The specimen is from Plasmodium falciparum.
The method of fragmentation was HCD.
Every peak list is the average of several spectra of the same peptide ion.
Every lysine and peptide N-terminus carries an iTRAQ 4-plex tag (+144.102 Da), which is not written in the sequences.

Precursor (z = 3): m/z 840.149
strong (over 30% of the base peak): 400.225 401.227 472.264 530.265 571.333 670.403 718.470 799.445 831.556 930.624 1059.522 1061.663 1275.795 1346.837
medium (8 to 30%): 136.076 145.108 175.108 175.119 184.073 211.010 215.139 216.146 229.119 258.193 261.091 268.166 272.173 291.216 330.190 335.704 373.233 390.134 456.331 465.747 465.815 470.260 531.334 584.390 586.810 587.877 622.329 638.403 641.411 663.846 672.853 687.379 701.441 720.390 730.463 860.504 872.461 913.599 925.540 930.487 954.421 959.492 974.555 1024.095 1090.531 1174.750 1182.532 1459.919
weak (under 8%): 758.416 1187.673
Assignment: ANAAVVEMELATLMVIGTLRK
How sure: 0.99
Alternative assignments: none in contention
Molecular formula: C105[13C]6H196N28[15N]2O31S2
Calculated monoisotopic mass: 2517.4266 Da
Explained intensity: 69%
Bonds covered: 17 of 20
Source protein: Purine nucleoside phosphorylase (PNP, Q8I3X4)
Peak assignments:
571.333: b5
472.264: b4
799.445: b7
1061.663: y8
718.470: y5
831.556: y6
670.403: b6
1059.522: b9
401.227: b3
930.624: y7
1275.795: y10
1346.837: y11
1174.750: y9
261.091: int(EM)
291.216: y1
974.555: y16^2
145.108: cleaved tag
531.334: y8^2
930.487: b8
330.190: b2
390.134: int(EME)
215.139: int(TL)
229.119: int(VE)
373.233: a3
638.403: y10^2
860.504: y14^2
587.877: y9^2
1459.919: y12
701.441: y5-17
730.463: y12^2
216.146: b1
1024.095: y17^2
465.815: y7^2
913.599: y7-17